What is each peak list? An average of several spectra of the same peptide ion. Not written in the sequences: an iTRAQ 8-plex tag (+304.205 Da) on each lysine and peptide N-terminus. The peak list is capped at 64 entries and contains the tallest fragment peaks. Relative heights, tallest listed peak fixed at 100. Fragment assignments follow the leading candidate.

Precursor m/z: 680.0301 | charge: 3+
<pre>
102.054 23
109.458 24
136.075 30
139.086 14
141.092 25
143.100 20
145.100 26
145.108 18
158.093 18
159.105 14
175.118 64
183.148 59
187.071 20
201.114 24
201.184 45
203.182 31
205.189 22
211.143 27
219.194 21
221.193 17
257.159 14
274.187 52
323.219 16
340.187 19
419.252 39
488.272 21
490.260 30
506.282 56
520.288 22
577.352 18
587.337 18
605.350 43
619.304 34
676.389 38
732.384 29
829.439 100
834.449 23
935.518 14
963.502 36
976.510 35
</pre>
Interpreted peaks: 175.118: y1 +R; 274.187: y2 +V; 490.260: y4 +SE; 619.304: y5 +E; 732.384: y6 +L; 829.439: y7 +P; 976.510: y8 +F; 419.252: b1 +N; 506.282: b2 +S; 605.350: b3 +V; 676.389: b4 +A; 834.449: b6 +TG; 963.502: b7 +E; 158.093: y1-NH3; 257.159: y2-NH3; 488.272: b2-H2O; 587.337: b3-H2O; 577.352: a3; 183.148: PL-CO internal; 187.071: GE internal; 211.143: PL internal; 340.187: PLE internal; 102.054: immonium E
Putative peptide: NSVATGEVFPLESEVR
Probability correct: 0.99
Other contenders: none close
Modified residues: only the fixed ones
Theoretical neutral mass: 2037.0685 Da
Intensity explained: 68%
Protein match: 3-isopropylmalate dehydratase small subunit 2 (SSU2, Q9ZW84)
Order not shown by the fragments: T5-G6, S13-E14

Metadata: Organism of origin: Arabidopsis thaliana. Fragmented using HCD.